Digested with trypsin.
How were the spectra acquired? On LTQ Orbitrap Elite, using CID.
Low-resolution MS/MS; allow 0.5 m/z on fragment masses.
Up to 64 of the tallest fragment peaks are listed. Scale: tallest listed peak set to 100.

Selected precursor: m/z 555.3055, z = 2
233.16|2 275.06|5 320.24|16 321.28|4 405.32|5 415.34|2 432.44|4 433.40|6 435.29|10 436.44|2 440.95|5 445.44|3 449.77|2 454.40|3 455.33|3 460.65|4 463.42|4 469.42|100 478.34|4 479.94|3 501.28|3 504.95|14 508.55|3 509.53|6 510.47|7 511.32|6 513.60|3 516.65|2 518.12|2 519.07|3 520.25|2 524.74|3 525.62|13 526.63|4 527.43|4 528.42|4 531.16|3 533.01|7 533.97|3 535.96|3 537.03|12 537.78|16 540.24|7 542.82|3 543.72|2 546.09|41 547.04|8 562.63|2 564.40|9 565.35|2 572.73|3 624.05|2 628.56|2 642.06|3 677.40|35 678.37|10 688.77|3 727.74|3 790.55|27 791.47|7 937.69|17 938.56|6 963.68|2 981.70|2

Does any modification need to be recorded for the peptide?
Yes, specifically carbamidomethylation on C7.

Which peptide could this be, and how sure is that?
1) TAFILEC(cam)KK - 0.99

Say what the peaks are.
320.24 b3
405.32 a4
415.34 b4-H2O
433.40 b4
435.29 y3
436.44 y3 iso1
469.42 y7^2
504.95 y8^2
546.09 parent-H2O^2
564.40 y4
565.35 y4 iso1
677.40 y5
678.37 y5 iso1
790.55 y6
791.47 y6 iso1
937.69 y7
938.56 y7 iso1
963.68 b8

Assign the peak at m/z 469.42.
m/z 469.42 = y7^2; the last 7 residues (FILECKK), charge 2+.

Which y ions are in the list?
y3, y4, y5, y6, y7 and y8.